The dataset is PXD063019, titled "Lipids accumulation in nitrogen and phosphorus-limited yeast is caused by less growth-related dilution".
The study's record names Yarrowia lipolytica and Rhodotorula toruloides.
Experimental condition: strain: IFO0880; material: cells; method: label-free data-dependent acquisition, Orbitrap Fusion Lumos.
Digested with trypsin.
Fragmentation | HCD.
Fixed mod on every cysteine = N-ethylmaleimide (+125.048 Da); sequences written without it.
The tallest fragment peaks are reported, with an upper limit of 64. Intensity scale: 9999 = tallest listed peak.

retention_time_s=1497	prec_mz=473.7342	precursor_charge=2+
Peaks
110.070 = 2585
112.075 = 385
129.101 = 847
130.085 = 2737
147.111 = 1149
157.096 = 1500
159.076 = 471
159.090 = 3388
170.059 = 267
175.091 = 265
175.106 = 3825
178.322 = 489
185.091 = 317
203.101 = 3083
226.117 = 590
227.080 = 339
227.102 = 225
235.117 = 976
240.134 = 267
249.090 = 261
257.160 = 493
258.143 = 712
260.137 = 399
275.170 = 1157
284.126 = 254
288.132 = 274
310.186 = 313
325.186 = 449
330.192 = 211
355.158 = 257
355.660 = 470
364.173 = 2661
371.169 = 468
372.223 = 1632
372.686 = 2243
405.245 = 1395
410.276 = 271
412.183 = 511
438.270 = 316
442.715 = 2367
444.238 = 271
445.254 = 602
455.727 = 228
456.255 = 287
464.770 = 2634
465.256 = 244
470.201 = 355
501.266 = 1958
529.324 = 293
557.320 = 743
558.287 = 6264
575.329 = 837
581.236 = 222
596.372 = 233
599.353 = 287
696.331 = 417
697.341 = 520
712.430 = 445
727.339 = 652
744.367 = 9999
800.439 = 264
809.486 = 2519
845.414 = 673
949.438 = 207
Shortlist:
1. TTWGPEQK [0.99]
Mods: none
Monoisotopic mass: 945.4556 Da
Intensity explained: 62%
Cleavages seen: 6 of 7
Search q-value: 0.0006
Protein: RNA helicase (FGENESH: predicted gene_14.1, A0A0K3CQ33)
Protein positions: 93-100
Organism: Rhodotorula toruloides
Precursor neutral mass: 945.454 Da
Residues the ladder does not order: P5-E6
Marked peaks: 129.101 [y1-18], 130.085 [y1-17], 147.111 [y1], 159.090 [immonium W], 175.106 [a2], 185.091 [b2-18], 203.101 [b2], 227.102 [internal PE], 257.160 [y2-18], 258.143 [y2-17], 260.137 [internal TW-28], 275.170 [y2], 284.126 [internal GPE], 288.132 [internal TW], 355.158 [internal PEQ], 364.173 [y6-17^2+], 371.169 [b3-18], 372.686 [y6^2+], 412.183 [internal GPEQ], 470.201 [internal WGPE], 501.266 [y4], 558.287 [y5], 727.339 [y6-17], 744.367 [y6], 845.414 [y7]
Probable second peptide in the scan: HPLNIPQK/2 at m/z 473.78, with 235.117 [b2], 372.223 [y3], 575.329 [b5], 599.353 [y5], 712.430 [y6], 800.439 [b7], 809.486 [y7]